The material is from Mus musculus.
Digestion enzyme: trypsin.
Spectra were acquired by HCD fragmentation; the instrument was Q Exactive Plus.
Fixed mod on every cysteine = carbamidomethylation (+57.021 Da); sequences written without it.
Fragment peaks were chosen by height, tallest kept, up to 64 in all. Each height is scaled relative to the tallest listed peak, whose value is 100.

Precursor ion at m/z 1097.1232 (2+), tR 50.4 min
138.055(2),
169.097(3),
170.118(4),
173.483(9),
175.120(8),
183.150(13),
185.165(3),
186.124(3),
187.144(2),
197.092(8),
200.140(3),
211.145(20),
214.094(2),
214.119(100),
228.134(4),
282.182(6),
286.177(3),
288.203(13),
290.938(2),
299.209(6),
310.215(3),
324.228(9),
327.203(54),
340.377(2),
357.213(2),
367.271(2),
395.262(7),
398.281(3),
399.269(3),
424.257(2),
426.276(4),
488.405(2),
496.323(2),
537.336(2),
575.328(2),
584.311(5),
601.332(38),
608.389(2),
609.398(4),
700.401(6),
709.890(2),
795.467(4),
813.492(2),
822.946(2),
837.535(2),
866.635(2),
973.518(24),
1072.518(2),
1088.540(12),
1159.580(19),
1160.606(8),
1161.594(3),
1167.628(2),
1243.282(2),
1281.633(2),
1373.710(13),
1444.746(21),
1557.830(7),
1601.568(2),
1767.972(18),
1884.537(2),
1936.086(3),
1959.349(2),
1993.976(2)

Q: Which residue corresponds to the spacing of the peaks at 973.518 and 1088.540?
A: A gap of 115.022 fits aspartate (D), residue mass 115.027.

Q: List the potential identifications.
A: VNIVPLIAK[hydroxyisobutyryl]ADCLVPSEIR (probable, 90%)

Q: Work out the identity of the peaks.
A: 175.120 [y1 +R] | 288.203 [y2 +I] | 601.332 [y5 +PSE] | 700.401 [y6 +V] | 813.492 [y7 +L] | 973.518 [y8 +C] | 1088.540 [y9 +D] | 1159.580 [y10 +A] | 1373.710 [y11 +K[hydroxyisobutyryl]] | 1444.746 [y12 +A] | 1557.830 [y13 +I] | 1767.972 [y15 +PL] | 214.119 [b2 +VN] | 327.203 [b3 +I] | 426.276 [b4 +V] | 584.311 [y5-NH3] | 795.467 [y7-H2O] | 197.092 [b2-NH3] | 186.124 [a2] | 299.209 [a3] | 183.150 [internal-PL-CO] | 200.140 [internal-NI-CO] | 211.145 [internal-PL] | 228.134 [internal-NI] | 286.177 [internal-AK[hydroxyisobutyryl]] | 310.215 [internal-IVP] | 324.228 [internal-PLI] | 357.213 [internal-AK[hydroxyisobutyryl]A] | 424.257 [internal-NIVP] | 609.398 [internal-PLIAK[hydroxyisobutyryl]]

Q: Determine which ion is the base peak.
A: Identity of m/z 214.119: b2 - the first 2 residues (VN), charge 1+.

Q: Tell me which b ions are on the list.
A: b2, b3 and b4.

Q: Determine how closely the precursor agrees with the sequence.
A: We calculate m/z 1097.1192, so the error is +3.6 ppm.

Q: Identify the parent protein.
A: Septin-5 (Septin5, Q9Z2Q6), residues 182 to 200; the same sequence is also encoded elsewhere (other genes: 1).